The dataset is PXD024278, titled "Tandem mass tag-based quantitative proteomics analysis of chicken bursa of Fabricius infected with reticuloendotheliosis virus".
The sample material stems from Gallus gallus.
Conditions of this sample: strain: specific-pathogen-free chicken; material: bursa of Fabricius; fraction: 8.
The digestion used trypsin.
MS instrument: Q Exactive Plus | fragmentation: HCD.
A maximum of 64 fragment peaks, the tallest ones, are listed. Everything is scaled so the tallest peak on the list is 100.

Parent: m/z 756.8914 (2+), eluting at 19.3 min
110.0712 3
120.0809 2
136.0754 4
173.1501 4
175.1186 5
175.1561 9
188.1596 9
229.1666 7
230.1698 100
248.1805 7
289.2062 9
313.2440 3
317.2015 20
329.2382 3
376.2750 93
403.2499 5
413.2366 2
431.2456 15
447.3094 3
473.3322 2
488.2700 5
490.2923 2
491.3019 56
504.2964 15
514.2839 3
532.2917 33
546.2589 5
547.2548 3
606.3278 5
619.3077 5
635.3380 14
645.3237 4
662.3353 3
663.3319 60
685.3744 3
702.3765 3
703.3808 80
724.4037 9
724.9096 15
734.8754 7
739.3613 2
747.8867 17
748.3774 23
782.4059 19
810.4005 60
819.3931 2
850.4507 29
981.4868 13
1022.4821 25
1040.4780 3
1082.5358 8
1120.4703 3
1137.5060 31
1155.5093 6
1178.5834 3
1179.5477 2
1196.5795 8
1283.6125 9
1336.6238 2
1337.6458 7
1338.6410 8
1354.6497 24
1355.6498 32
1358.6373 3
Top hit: [TMT6plex]-SNTMFPDDK[TMT6plex]
Posterior probability: 0.99
Mods: a TMT 6/10/11-plex tag on the N-terminus and a TMT 6/10/11-plex tag on K9
Formula: C60[13C]8H107N13[15N]2O21S
Precursor error: -0.9 ppm
Backbone bonds with an ion: 8 of 8
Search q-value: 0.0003
Protein match: non-specific serine/threonine protein kinase (SLK, E1BQV7)
Peak annotations: 230.17 cleaved tag, 376.28 y1, 703.38 y4, 663.33 b4, 810.40 b5, 491.30 y2, 532.29 b3, 1137.51 b8, 850.45 y5, 1022.48 b7, 748.38 precursor-NH3^2, 317.20 b1, 782.41 a5, 747.89 precursor-H2O^2, 431.25 b2, 504.30 a3, 635.34 a4, 981.49 y6, 289.21 a1, 1082.54 y7, 1196.58 y8, 403.25 a2, 606.33 y3, 645.32 b4-H2O, 685.37 y4-H2O, 1120.47 b8-NH3, 514.28 b3-H2O, 1179.55 y8-NH3, 120.08 Imm-F, 413.24 b2-H2O